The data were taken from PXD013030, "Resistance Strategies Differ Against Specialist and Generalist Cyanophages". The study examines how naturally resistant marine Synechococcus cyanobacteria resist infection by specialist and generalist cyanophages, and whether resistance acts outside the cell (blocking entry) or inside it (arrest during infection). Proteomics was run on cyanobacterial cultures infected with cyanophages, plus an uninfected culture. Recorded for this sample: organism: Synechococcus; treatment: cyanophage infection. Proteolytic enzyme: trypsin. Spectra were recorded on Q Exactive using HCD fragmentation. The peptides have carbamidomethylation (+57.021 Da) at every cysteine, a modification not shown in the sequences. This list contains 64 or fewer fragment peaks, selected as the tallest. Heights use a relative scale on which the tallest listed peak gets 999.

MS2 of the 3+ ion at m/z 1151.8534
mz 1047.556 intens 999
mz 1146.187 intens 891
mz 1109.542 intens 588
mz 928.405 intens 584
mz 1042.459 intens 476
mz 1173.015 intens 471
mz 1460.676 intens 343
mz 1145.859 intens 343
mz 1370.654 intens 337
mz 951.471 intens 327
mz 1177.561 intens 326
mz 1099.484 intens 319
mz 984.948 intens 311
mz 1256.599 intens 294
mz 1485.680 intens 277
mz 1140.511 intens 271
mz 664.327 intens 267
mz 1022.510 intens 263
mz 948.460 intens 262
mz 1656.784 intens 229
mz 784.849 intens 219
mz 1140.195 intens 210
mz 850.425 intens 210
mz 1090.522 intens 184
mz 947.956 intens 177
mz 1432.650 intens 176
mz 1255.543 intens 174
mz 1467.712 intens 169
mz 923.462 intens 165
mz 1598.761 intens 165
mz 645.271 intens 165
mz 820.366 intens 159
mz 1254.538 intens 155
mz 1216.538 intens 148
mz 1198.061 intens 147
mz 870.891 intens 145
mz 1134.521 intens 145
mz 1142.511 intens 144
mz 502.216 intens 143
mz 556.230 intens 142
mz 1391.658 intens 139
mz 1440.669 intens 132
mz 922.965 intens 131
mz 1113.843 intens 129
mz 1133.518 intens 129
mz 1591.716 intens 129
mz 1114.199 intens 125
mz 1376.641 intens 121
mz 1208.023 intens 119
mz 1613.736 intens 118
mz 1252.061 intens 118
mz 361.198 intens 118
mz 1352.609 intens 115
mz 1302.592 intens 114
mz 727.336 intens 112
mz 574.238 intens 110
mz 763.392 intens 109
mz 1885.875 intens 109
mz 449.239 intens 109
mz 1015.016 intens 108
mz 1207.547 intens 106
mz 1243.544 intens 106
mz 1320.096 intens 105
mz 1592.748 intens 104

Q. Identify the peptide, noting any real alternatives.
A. DTGNSVQLEDRHTDATDIDNFSATSVTNNSTK
Confidence: high, 90%

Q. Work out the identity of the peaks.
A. 1146.19 = p-NH3+++, 1109.54 = y11, 928.41 = b17++, 1042.46 = b19++, 1173.02 = b21++, 1145.86 = p-H2O+++, 1370.65 = y13, 951.47 = y9, 1099.48 = b20++, 984.95 = b18++, 1256.60 = y12, 1485.68 = y14, 664.33 = y6, 1022.51 = y10, 784.85 = b14++, 850.43 = y8, 1598.76 = y15, 820.37 = b15++, 1216.54 = b22++, 1198.06 = y22++, 870.89 = b16++, 556.23 = b6-H2O, 1440.67 = y26++, 1376.64 = y25++, 1208.02 = b22-NH3++, 1252.06 = b23++, 1352.61 = b12, 727.34 = b13++, 763.39 = y7, 1885.88 = y18, 449.24 = y4, 1243.54 = b23-NH3++, 1320.10 = y24++

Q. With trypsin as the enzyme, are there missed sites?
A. No cut occurred after R11, so the count is 1.